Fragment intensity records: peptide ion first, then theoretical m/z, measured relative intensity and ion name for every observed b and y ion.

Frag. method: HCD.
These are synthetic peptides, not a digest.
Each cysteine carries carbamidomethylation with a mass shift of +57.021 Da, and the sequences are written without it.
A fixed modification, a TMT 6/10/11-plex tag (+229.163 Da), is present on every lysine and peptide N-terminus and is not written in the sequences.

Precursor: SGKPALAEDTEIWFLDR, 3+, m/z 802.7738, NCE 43
175.119; 999 = y1+
290.146; 110 = y2+
317.202; 200 = b1+
366.244; 350 = b3++
374.224; 170 = b2+
403.230; 70 = y3+
450.289; 559 = b5++
506.831; 470 = b6++
542.350; 220 = b7++
550.298; 180 = y4+
606.871; 200 = b8++
664.385; 739 = b9++
714.909; 180 = b10++
731.482; 80 = b3+
736.378; 210 = y5+
779.430; 639 = b11++
849.462; 200 = y6+
978.504; 90 = y7+
1079.552; 340 = y8+
1194.579; 80 = y9+
1394.659; 150 = y11+
1675.833; 110 = y14+

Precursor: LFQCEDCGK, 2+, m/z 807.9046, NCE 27
343.254; 929 = b1+
376.276; 140 = y1+
433.297; 190 = y2+
490.323; 470 = b2+
593.328; 999 = y3+
618.381; 320 = b3+
636.781; 50 = y8++
708.355; 240 = y4+
778.412; 110 = b4+
837.397; 140 = y5+
907.455; 120 = b5+
997.428; 230 = y6+
1022.481; 460 = b6+
1125.487; 160 = y7+
1239.534; 30 = b8+
1272.555; 330 = y8+

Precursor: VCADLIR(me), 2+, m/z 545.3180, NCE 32
189.135; 719 = y1+
302.219; 20 = y2+
329.239; 220 = b1+
415.303; 769 = y3+
489.269; 80 = b2+
530.330; 30 = y4+
560.306; 40 = b3+
601.367; 50 = y5+
675.333; 999 = b4+
761.397; 260 = y6+
788.417; 579 = b5+
901.501; 370 = b6+

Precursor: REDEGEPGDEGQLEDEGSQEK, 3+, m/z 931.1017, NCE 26
315.674; 70 = b3++
376.276; 80 = y1+
380.195; 40 = b4++
386.271; 10 = b1+
473.227; 150 = b6++
505.318; 80 = y2+
515.314; 10 = b2+
521.754; 20 = b7++
550.265; 40 = b8++
607.778; 999 = b9++
630.341; 100 = b3+
632.317; 20 = y9++
633.377; 50 = y3+
672.299; 150 = b10++
700.810; 20 = b11++
720.409; 50 = y4+
724.857; 20 = y11++
759.383; 30 = b4+
764.839; 180 = b12++
777.430; 170 = y5+
789.378; 20 = y12++
816.405; 10 = b5+
821.381; 120 = b13++
846.892; 30 = y13++
885.903; 180 = b14++
906.473; 180 = y6+
923.929; 410 = y15++
943.416; 370 = b15++
945.448; 230 = b6+
1007.937; 160 = b16++
1016.961; 10 = y17++
1021.500; 150 = y7+
1036.448; 60 = b17++
1079.964; 40 = b18++
1081.482; 50 = y18++
1099.522; 30 = b8+
1143.993; 30 = b19++
1150.542; 110 = y8+
1208.515; 50 = b20++
1214.549; 50 = b9+
1263.627; 70 = y9+
1343.591; 30 = b10+
1448.707; 50 = y11+
1528.671; 20 = b12+
1577.749; 200 = y12+
1641.755; 10 = b13+
1846.850; 10 = y15+

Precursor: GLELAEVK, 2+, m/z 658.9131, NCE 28
287.192; 300 = b1+
376.276; 989 = y1+
400.276; 500 = b2+
475.344; 839 = y2+
529.318; 999 = b3+
604.387; 529 = y3+
642.402; 759 = b4+
675.424; 809 = y4+
713.440; 500 = b5+
788.508; 569 = y5+
842.482; 779 = b6+
917.551; 340 = y6+
941.551; 380 = b7+
1030.635; 90 = y7+

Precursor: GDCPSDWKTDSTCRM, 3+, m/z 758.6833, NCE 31
150.058; 10 = y1+
287.192; 20 = b1+
402.219; 280 = b2+
466.190; 20 = y3+
562.249; 120 = b3+
614.305; 30 = y8++
654.270; 460 = y5+
702.853; 170 = b8++
707.344; 999 = y9++
746.334; 20 = b5+
764.858; 50 = y10++
769.297; 40 = y6+
810.890; 589 = b10++
856.900; 60 = y12++
861.361; 559 = b6+
870.344; 50 = y7+
904.930; 50 = b12++
936.916; 170 = y13++
984.945; 50 = b13++
994.429; 50 = y14++

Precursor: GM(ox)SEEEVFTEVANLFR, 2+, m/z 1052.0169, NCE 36
175.119; 999 = y1+
287.192; 428 = b1+
322.187; 285 = y2+
435.271; 143 = y3+
549.314; 285 = y4+
620.352; 285 = y5+
719.420; 999 = y6+
779.344; 143 = b5+
848.462; 428 = y7+
908.387; 428 = b6+
949.510; 571 = y8+
1007.455; 428 = b7+
1096.579; 999 = y9+
1154.524; 143 = b8+
1195.647; 714 = y10+
1324.690; 571 = y11+
1453.732; 428 = y12+
1582.775; 428 = y13+
1669.807; 571 = y14+

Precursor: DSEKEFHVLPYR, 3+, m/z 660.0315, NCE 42
175.119; 979 = y1+
338.182; 40 = y2+
345.197; 450 = b1+
432.229; 110 = b2+
435.235; 559 = y3+
459.768; 140 = b4++
524.290; 659 = b5++
548.319; 320 = y4+
561.272; 160 = b3+
597.824; 889 = b6++
647.388; 240 = y5+
666.353; 999 = b7++
709.411; 90 = y9++
715.888; 180 = b8++
772.430; 50 = b9++
784.446; 170 = y6+
817.449; 160 = y11++
902.488; 90 = b11++
931.515; 170 = y7+
1047.572; 40 = b5+
1060.557; 60 = y8+
1194.641; 40 = b6+

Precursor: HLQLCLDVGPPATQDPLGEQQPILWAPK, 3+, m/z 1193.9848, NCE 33
367.229; 50 = b1+
376.276; 180 = y1+
441.247; 20 = b5++
473.328; 999 = y2+
480.313; 60 = b2+
497.789; 10 = b6++
527.337; 20 = y7++
544.366; 450 = y3+
555.302; 120 = b7++
604.837; 10 = b8++
608.372; 100 = b3+
633.347; 70 = b9++
681.874; 70 = b10++
721.456; 90 = b4+
730.445; 280 = y4+
765.919; 30 = b12++
816.443; 20 = b13++
843.529; 150 = y5+
853.496; 50 = y13++
880.472; 20 = b14++
881.486; 80 = b5+
937.985; 60 = b15++
956.613; 20 = y6+
986.512; 10 = b16++
994.571; 70 = b6+
1043.054; 10 = b17++
1053.666; 390 = y7+
1109.598; 260 = b7+
1136.086; 20 = b19++
1158.134; 40 = y19++
1181.724; 60 = y8+
1200.115; 10 = b20++
1208.666; 270 = b8+
1264.144; 30 = b21++
1265.687; 240 = b9+
1309.783; 40 = y9+
1362.740; 20 = b10+
1495.847; 20 = y11+
1530.830; 20 = b12+
1705.984; 20 = y13+
1759.936; 20 = b14+
1874.963; 30 = b15+

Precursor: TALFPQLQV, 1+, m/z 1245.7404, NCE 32
246.145; 10 = y2+
331.218; 100 = b1+
359.229; 40 = y3+
402.255; 370 = b2+
515.339; 949 = b3+
584.340; 190 = y5+
662.407; 999 = b4+
731.409; 50 = y6+
759.460; 30 = b5+
887.519; 180 = b6+
1000.603; 90 = b7+
1128.661; 50 = b8+

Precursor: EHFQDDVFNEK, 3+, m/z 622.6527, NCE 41
248.639; 110 = b2++
322.174; 100 = b3++
359.213; 290 = b1+
376.276; 340 = y1+
386.203; 260 = b4++
443.716; 360 = b5++
496.272; 999 = b2+
501.230; 919 = b6++
505.318; 270 = y2+
550.764; 20 = b7++
619.361; 420 = y3+
643.340; 340 = b3+
766.430; 310 = y4+
771.399; 40 = b4+
865.498; 40 = y5+
886.426; 70 = b5+
980.525; 20 = y6+
1001.453; 230 = b6+
1095.552; 20 = y7+
1100.521; 20 = b7+

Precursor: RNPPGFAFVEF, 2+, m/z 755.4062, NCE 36
166.086; 130 = y1+
295.129; 20 = y2+
376.224; 30 = b5++
386.271; 100 = b1+
394.197; 10 = y3+
449.758; 220 = b6++
485.277; 729 = b7++
500.314; 200 = b2+
558.811; 999 = b8++
597.367; 20 = b3+
608.345; 330 = b9++
672.867; 310 = b10++
751.441; 50 = b5+
898.510; 120 = b6+
913.445; 10 = y8+
969.547; 440 = b7+
1010.498; 100 = y9+
1116.615; 370 = b8+
1215.684; 70 = b9+
1344.726; 30 = b10+